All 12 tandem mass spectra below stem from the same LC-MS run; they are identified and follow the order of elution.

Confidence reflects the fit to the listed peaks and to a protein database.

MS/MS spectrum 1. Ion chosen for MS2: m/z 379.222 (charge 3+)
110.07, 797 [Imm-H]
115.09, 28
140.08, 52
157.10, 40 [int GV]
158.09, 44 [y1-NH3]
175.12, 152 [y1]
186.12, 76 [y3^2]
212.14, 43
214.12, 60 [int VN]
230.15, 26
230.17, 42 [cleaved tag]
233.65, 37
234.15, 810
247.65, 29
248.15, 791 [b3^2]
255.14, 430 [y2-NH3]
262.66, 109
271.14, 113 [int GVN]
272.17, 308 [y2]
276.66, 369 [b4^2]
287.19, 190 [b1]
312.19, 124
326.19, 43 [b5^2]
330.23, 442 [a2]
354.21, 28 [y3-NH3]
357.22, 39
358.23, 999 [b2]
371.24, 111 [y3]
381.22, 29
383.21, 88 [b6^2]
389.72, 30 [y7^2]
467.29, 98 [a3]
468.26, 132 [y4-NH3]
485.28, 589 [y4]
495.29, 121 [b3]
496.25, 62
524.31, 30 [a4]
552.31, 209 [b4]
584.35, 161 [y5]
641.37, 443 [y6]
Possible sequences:
1. [TMT6plex]-GAHGVNVPR, probability 99%
Theoretical neutral mass: 1134.6461 Da | Matched intensity: 83%

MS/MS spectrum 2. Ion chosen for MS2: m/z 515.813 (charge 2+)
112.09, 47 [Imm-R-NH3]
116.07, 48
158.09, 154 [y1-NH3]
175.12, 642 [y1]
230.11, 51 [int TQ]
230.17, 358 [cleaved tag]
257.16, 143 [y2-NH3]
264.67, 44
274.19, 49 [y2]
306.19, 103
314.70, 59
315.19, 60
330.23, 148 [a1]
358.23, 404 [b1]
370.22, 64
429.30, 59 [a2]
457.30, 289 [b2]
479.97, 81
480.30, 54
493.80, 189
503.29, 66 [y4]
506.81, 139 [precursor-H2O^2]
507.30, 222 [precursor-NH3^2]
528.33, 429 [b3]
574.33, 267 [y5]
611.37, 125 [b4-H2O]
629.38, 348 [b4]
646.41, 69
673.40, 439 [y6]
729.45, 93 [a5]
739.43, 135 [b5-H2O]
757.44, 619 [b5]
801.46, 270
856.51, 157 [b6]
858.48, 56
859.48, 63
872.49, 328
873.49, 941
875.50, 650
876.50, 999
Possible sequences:
1. [TMT6plex]-QVATQVR, probability 99%
Theoretical neutral mass: 1029.6134 Da | Matched intensity: 57%

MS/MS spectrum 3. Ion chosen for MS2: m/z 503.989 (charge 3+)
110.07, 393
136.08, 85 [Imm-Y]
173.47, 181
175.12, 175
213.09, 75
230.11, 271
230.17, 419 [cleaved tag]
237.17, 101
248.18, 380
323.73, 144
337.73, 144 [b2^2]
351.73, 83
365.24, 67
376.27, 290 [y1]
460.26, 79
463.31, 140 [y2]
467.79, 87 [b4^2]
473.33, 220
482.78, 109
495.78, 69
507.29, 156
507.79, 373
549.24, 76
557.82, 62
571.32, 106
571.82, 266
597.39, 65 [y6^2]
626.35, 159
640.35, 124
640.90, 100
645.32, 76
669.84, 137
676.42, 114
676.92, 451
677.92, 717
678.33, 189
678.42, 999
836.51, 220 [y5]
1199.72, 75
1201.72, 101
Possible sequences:
1. [TMT6plex]-SK[TMT6plex]PYISK[TMT6plex], probability 90%
Theoretical neutral mass: 1508.9535 Da | Matched intensity: 18%

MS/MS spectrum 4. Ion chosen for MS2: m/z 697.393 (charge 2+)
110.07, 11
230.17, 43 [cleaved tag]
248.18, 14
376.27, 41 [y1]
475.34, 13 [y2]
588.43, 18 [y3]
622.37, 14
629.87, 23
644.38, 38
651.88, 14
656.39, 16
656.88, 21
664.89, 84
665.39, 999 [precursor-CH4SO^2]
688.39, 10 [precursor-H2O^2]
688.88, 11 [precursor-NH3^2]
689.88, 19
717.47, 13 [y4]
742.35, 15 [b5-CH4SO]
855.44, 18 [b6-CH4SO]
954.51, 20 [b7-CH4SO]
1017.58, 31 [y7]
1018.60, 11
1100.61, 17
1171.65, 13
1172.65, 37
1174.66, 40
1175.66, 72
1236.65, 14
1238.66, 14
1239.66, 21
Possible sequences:
1. [TMT6plex]-M[Oxidation]GNEELVK[TMT6plex], probability 90%
Theoretical neutral mass: 1392.7688 Da | Matched intensity: 71%

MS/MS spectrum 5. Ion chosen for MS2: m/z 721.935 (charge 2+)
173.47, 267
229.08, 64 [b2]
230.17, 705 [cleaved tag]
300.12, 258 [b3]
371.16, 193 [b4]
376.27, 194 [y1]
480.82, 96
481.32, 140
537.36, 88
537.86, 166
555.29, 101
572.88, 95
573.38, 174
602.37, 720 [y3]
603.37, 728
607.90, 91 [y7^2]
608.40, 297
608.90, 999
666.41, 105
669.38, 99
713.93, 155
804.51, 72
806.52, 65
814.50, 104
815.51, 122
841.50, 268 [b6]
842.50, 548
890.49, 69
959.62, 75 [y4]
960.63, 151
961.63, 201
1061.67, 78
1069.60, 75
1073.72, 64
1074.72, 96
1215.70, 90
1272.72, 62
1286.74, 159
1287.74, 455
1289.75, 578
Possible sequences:
1. [Acetyl]-ADAALK[TMT6plex]PEK[TMT6plex], probability 99%
Theoretical neutral mass: 1441.8546 Da | Matched intensity: 28%

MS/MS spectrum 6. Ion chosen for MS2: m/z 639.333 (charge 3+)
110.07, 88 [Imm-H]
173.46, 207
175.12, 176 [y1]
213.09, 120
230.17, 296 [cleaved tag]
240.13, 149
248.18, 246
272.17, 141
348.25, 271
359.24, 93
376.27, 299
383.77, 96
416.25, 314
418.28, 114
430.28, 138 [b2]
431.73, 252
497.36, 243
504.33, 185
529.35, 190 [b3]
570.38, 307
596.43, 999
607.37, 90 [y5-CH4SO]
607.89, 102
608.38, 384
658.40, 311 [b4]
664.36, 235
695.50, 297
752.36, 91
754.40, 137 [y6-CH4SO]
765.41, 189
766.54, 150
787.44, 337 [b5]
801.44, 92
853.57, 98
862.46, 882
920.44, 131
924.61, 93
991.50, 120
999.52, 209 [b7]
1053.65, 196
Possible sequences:
1. [TMT6plex]-SIVEEPDVM[Oxidation]VM[Oxidation]HLR, probability 90%
Theoretical neutral mass: 1914.9746 Da | Matched intensity: 22%

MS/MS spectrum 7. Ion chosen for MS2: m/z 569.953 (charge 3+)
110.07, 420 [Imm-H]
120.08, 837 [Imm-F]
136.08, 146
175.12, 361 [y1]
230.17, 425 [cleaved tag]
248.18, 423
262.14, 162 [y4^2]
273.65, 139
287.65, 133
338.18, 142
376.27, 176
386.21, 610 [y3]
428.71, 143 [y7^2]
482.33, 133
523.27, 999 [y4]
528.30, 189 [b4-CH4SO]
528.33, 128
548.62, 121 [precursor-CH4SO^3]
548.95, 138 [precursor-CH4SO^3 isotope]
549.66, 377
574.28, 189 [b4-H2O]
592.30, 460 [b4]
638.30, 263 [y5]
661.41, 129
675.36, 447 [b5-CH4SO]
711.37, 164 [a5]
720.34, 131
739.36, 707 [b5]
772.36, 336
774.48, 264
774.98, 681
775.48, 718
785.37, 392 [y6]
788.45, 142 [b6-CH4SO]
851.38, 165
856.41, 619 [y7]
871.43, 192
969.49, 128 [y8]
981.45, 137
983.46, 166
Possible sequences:
1. [TMT6plex]-GM[Oxidation]GTFIAFDHPNR, probability 99%
Theoretical neutral mass: 1706.8402 Da | Matched intensity: 63%

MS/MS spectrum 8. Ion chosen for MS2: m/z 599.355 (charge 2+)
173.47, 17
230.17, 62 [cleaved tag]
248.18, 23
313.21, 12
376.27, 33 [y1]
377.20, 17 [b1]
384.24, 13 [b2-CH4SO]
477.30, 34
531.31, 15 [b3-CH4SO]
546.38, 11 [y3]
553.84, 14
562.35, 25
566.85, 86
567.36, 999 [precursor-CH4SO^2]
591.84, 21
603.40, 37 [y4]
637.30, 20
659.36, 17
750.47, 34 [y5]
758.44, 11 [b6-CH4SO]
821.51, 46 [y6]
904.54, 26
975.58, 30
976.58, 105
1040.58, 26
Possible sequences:
1. [TMT6plex]-M[Oxidation]AFGGLK[TMT6plex], probability 90%
Theoretical neutral mass: 1196.6993 Da | Matched intensity: 74%

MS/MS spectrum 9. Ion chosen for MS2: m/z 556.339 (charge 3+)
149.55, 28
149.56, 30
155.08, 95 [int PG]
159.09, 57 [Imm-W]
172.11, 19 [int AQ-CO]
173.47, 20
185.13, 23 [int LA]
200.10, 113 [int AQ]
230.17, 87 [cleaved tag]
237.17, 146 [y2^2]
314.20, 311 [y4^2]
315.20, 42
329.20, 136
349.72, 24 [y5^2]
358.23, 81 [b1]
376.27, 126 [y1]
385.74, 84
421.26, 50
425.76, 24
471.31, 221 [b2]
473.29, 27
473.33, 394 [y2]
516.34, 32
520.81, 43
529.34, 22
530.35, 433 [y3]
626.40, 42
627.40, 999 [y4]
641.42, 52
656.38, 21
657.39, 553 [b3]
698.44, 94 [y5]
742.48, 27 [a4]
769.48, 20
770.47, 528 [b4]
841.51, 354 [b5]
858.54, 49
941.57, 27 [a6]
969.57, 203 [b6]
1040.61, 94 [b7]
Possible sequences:
1. [TMT6plex]-QLWLAQAPGPK[TMT6plex], probability 99%
Theoretical neutral mass: 1665.9972 Da | Matched intensity: 87%

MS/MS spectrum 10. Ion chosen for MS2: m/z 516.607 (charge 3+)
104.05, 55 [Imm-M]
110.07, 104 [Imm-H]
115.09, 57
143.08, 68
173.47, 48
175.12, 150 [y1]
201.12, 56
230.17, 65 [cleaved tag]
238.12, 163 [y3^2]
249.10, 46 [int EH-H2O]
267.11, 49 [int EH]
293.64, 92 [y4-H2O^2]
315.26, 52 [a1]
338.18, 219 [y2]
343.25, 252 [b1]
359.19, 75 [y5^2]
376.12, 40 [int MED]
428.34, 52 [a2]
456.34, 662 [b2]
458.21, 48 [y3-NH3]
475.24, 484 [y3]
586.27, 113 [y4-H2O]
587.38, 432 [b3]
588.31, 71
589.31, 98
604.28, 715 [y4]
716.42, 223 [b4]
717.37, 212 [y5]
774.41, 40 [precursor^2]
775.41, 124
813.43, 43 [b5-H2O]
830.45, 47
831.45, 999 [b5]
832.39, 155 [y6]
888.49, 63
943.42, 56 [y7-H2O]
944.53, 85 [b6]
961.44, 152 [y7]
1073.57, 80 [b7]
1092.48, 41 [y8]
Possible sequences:
1. [TMT6plex]-LIMEDIEHYR, probability 99%
Theoretical neutral mass: 1546.8017 Da | Matched intensity: 90%

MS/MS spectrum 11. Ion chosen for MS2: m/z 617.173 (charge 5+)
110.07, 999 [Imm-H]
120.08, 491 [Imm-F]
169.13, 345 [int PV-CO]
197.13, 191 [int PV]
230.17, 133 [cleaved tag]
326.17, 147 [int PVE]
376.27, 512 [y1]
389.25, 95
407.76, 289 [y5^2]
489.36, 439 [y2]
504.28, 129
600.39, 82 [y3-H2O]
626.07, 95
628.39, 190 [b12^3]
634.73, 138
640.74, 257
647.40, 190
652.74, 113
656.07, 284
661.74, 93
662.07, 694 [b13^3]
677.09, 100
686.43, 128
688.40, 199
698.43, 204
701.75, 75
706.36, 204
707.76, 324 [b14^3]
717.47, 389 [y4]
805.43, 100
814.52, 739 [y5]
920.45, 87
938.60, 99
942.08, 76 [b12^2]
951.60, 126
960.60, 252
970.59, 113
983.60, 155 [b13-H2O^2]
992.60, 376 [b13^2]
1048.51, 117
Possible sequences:
1. [TMT6plex]-K[TMT6plex]M[Oxidation]TDIINRPILLTHFPVEIK[TMT6plex], probability 90%
Theoretical neutral mass: 3080.8393 Da | Matched intensity: 67%

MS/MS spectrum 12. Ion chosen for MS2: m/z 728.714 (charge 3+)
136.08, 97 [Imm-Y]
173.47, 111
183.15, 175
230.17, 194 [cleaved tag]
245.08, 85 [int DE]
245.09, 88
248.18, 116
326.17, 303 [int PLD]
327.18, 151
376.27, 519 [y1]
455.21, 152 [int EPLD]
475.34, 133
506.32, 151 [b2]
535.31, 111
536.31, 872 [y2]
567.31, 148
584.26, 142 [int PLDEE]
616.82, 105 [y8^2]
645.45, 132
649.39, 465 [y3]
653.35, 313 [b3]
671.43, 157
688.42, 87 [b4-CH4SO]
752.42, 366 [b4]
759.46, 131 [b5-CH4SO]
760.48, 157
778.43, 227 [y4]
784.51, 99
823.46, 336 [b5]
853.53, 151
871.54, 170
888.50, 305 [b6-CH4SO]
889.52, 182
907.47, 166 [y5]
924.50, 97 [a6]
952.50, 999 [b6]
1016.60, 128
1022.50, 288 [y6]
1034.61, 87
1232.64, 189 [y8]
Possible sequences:
1. [TMT6plex]-LYM[Oxidation]VAEPLDEELC[Carbamidomethyl]K[TMT6plex], probability 99%
Theoretical neutral mass: 2183.1260 Da | Matched intensity: 74%

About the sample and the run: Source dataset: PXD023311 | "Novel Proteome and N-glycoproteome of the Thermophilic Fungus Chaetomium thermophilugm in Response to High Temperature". The biological material was derived from Thermochaetoides thermophila. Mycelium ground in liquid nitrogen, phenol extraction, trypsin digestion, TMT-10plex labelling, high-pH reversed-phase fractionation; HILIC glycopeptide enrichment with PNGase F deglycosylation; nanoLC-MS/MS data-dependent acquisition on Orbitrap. Experimental condition: strain: CGMCC 3.17990; material: mycelium; medium: CCM medium; time: 3 days growth; temperature: 30, 50 and 55 °C mixed in one TMT set; fraction: 11. Proteins were cut into peptides with trypsin. MS instrument: Q Exactive Plus | fragmentation: HCD.